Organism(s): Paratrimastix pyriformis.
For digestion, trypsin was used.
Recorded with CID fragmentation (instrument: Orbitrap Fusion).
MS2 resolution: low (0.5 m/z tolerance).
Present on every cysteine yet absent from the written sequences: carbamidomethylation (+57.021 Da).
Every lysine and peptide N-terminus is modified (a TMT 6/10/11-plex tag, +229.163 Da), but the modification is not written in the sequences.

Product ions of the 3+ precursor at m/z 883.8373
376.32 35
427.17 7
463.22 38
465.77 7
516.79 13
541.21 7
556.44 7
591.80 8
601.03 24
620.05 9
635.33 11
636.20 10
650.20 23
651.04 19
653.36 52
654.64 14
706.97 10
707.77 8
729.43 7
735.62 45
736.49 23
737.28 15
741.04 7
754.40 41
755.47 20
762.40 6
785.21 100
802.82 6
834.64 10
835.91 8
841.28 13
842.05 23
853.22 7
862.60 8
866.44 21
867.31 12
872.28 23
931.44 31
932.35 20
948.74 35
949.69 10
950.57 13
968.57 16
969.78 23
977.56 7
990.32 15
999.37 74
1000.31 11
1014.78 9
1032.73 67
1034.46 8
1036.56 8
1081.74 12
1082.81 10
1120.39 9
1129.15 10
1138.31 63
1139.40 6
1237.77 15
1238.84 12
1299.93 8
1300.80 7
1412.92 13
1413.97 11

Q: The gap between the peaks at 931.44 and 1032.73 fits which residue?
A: gap=101.29; residue=threonine (T); residue mass=101.05

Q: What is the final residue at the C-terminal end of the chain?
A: Lysine, symbol K.

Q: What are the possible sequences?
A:
* LSLADAMTPAVIGVIDVTW(+3.99)SK (prob. 90%)

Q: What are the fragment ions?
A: y1 376.32 | y2 463.22 | y3 653.36 | y4 754.40 | y5 2+ 427.17 | y6 968.57 | y7 1081.74 | y7 2+ 541.21 | y9 1237.77 | b5 729.43 | b7 931.44 | b8 1032.73 | b10 2+ 601.03 | b11 1299.93 | b12 1412.92 | b12 2+ 706.97 | b13 2+ 735.62 | b14 2+ 785.21 | b17 2+ 948.74 | b18 2+ 999.37 | y3-H2O 635.33 | y6-H2O 950.57 | b10-H2O 2+ 591.80 | b18-H2O 2+ 990.32 | y4 M+1 755.47 | b7 M+1 932.35 | y7 M+1 1082.81 | y9 M+1 1238.84 | b11 M+1 1300.80 | b12 M+1 1413.97

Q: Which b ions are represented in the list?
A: b5, b7, b8, b10, b11, b12, b13, b14, b17 and b18.

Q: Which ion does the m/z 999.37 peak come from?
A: Peak at m/z 999.37, assigned b18 2+: the first 18 residues (LSLADAMTPAVIGVIDVT), charge 2+.

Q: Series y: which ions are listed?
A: y1, y2, y3, y4, y5, y6, y7 and y9.